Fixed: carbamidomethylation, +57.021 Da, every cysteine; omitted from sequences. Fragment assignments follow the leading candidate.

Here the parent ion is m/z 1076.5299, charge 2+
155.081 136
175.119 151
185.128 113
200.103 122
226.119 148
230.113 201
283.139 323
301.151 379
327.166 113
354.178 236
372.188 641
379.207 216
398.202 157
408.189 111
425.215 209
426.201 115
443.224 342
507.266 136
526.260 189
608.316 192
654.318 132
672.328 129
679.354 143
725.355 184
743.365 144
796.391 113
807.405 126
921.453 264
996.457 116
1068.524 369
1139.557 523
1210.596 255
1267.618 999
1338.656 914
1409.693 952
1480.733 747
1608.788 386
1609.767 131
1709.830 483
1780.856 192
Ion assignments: 379.21 (y3), 507.27 (y4), 608.32 (y5), 679.35 (y6), 807.41 (y7), 921.45 (y8), 1068.52 (y9), 1139.56 (y10), 1210.60 (y11), 1267.62 (y12), 1338.66 (y13), 1409.69 (y14), 1480.73 (y15), 1608.79 (y16), 1709.83 (y17), 1780.86 (y18), 301.15 (b3), 372.19 (b4), 443.22 (b5), 672.33 (b7), 743.37 (b8), 155.08 (b2-H2O), 283.14 (b3-H2O), 354.18 (b4-H2O), 425.22 (b5-H2O), 426.20 (b5-NH3), 526.26 (b6-H2O), 654.32 (b7-H2O), 725.36 (b8-H2O), 796.39 (b9-H2O), 200.10 (int(QA)), 230.11 (int(TQ))
Sequence: ATQAATQAAAGAAFNQATQGRF (99%)
PTMs: none
Calculated mass: 2151.0457 Da
Precursor error: -0.2 ppm
Explained intensity: 91%
Bonds covered: 17 of 21
Protein's organism: Caenorhabditis elegans
Precursor neutral mass: 2151.045 Da
Stretches of unproven order: A1-Q3, G20-F22

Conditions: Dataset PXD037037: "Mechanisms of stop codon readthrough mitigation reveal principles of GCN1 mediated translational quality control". Organisms in this study: Caenorhabditis elegans and Homo sapiens. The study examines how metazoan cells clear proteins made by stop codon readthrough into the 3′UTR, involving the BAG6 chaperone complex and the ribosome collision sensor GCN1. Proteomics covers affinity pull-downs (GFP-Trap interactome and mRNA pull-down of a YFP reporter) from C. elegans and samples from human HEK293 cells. Enzymatic digestion was performed using trypsin. Precursors were fragmented using HCD; instrument: Q Exactive HF.